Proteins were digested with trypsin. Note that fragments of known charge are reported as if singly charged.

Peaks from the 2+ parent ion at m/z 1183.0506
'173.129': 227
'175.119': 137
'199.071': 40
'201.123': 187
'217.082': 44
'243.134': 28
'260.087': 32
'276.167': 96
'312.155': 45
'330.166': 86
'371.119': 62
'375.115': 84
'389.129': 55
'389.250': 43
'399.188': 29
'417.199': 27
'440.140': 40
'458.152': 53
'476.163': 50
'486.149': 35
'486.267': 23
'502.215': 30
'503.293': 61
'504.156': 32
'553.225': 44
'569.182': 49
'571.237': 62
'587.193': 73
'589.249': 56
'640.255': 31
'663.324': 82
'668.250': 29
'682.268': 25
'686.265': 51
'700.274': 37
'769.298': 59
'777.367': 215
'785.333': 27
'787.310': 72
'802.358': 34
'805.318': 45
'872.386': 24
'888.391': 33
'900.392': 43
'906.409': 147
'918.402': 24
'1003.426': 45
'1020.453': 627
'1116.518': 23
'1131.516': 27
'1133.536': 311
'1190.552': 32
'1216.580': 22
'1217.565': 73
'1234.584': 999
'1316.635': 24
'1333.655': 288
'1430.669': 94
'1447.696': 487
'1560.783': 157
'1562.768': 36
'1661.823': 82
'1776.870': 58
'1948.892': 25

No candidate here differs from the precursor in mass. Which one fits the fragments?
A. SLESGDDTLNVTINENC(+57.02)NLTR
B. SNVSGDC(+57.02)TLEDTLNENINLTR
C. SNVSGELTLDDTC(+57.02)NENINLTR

Option A. Counting the matched b and y ions gives 22 for A, 4 for B and 7 for C.

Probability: 99%
Fragment assignments: 175.119 [y1] | 276.167 [y2] | 389.250 [y3] | 503.293 [y4] | 663.324 [y5] | 777.367 [y6] | 906.409 [y7] | 1020.453 [y8] | 1133.536 [y9] | 1234.584 [y10] | 1333.655 [y11] | 1447.696 [y12] | 1560.783 [y13] | 1661.823 [y14] | 1948.892 [y17] | 201.123 [b2] | 330.166 [b3] | 417.199 [b4] | 589.249 [b6] | 805.318 [b8] | 918.402 [b9] | 1131.516 [b11] | 486.267 [y4-NH3] | 888.391 [y7-H2O] | 1003.426 [y8-NH3] | 1116.518 [y9-NH3] | 1216.580 [y10-H2O] | 1217.565 [y10-NH3] | 1316.635 [y11-NH3] | 1430.669 [y12-NH3] | 312.155 [b3-H2O] | 399.188 [b4-H2O] | 571.237 [b6-H2O] | 686.265 [b7-H2O] | 787.310 [b8-H2O] | 900.392 [b9-H2O] | 173.129 [a2] | 199.071 [internal ES-H2O] | 217.082 [internal ES] | 243.134 [internal LE] | 260.087 [internal SGD] | 375.115 [internal SGDD] | 389.129 [internal ESGD]